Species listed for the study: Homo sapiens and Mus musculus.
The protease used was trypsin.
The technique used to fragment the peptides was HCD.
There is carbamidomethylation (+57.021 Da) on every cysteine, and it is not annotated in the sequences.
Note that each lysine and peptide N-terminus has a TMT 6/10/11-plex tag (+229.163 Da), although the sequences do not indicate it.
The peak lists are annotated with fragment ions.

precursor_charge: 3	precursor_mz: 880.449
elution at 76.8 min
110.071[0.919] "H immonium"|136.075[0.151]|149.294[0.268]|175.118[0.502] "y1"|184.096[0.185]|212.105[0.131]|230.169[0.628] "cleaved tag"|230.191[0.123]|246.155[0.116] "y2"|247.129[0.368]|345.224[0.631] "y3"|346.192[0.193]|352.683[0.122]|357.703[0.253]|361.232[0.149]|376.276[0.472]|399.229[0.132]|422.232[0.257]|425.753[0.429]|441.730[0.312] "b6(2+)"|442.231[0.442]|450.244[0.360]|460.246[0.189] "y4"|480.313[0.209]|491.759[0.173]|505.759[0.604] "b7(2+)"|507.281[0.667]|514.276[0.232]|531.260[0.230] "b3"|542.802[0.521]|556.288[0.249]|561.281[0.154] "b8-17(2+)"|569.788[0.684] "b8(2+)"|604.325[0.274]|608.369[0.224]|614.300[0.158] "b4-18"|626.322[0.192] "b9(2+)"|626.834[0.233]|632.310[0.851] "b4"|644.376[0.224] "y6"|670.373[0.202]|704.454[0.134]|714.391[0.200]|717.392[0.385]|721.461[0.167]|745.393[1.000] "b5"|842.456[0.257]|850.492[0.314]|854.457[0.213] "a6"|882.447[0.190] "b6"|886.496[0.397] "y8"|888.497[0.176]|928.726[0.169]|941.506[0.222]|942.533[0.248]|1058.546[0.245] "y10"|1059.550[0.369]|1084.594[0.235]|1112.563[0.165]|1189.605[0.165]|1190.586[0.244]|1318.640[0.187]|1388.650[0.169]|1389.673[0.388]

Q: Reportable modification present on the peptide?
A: None.

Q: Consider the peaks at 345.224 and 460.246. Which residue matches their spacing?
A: gap=115.022; residue=aspartate (D); residue mass=115.027

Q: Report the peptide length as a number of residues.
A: A total of 22 residues.

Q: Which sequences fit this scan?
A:
1. DGETIHQQLAQMGDLEAIDVAR (99%)

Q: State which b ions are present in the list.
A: b3, b4, b5, b6, b7, b8 and b9.

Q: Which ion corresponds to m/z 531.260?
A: That's b3 at m/z 531.260, in other words the first 3 residues (DGE), charge 1+.

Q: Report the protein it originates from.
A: ADP-ribosylhydrolase ARH1 (Adprh, P54923, Mus musculus), residues 34 to 55.